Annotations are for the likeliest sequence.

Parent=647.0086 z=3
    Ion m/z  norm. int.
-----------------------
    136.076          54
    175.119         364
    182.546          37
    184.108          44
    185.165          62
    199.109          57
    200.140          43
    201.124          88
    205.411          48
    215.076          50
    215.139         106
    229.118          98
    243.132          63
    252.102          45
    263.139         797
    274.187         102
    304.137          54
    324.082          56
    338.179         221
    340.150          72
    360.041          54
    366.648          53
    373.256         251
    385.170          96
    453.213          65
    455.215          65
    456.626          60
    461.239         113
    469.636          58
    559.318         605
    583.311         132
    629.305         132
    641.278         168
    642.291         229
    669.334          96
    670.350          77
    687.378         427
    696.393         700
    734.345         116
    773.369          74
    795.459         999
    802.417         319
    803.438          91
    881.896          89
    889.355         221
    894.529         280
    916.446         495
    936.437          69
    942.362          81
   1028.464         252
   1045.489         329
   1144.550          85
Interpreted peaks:
- y1, 175.119
- y2, 274.187
- y3, 373.256
- y5, 559.318
- y6, 687.378
- y8, 916.446
- y9, 1045.489
- y10, 1144.550
- b5, 583.311
- b6, 696.393
- b7, 795.459
- b8, 894.529
- y6-NH3, 670.350
- y9-NH3, 1028.464
- int(EV-CO), 201.124
- int(EV), 229.118
- int(PEEV), 455.215
Hits:
1. KPEEVLVVENDQGEVVR: very strong
PTMs: none | Explained intensity: 57% | Bonds covered: 10 of 16 | From protein: Exportin-1 (XPO1, O14980) | Protein positions: 426-442 | Measured neutral mass: 1938.004 Da | Order taken from the database: K1-V5, N10-D11, G13-E14

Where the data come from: The sample comes from Homo sapiens. Recorded for this sample: run type: fraction series; strain: Hep3B; material: cells; health: hepatocellular carcinoma; method: Q Exactive, data-dependent LC-MS/MS; fraction: fraction 17. Frag. method: HCD.